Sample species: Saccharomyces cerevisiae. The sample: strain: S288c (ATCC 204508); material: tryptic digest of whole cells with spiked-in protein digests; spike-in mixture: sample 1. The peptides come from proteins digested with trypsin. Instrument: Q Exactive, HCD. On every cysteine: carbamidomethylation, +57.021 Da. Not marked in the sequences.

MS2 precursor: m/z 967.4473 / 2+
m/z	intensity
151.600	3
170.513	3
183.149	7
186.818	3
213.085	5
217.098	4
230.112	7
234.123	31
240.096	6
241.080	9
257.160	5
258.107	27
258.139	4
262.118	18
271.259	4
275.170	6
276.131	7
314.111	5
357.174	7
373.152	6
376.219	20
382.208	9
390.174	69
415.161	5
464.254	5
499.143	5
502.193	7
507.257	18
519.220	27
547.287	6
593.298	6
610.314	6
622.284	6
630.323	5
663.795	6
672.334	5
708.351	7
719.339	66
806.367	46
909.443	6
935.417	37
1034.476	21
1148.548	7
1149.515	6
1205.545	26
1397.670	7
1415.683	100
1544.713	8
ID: NFQEPLGNVESPDMTQK
Assignment confidence: 99%
PTMs: none; Elemental formula: C82H128N22O30S; Intensity explained: 85%; Backbone bonds with an ion: 12 of 16; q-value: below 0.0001; Source protein: Protein SPA2 (SPA2, P23201); Residues: 873-889; Residues whose order the peaks leave open: N1-F2, P5-L6, G7-N8, Q16-K17
Peak identities: 275.170 (y2) | 376.219 (y3) | 507.257 (y4) | 622.284 (y5) | 719.339 (y6) | 806.367 (y7) | 935.417 (y8) | 1034.476 (y9) | 1205.545 (y11) | 1415.683 (y13) | 708.351 (y13++) | 1544.713 (y14) | 262.118 (b2) | 390.174 (b3) | 519.220 (b4) | 257.160 (y2-H2O) | 1397.670 (y13-H2O) | 373.152 (b3-NH3) | 502.193 (b4-NH3) | 234.123 (a2) | 213.085 (internal PD) | 230.112 (internal TQ) | 240.096 (internal QE-H2O) | 258.107 (internal QE) | 276.131 (internal FQ) | 382.208 (internal PLGN) | 610.314 (internal PLGNVE)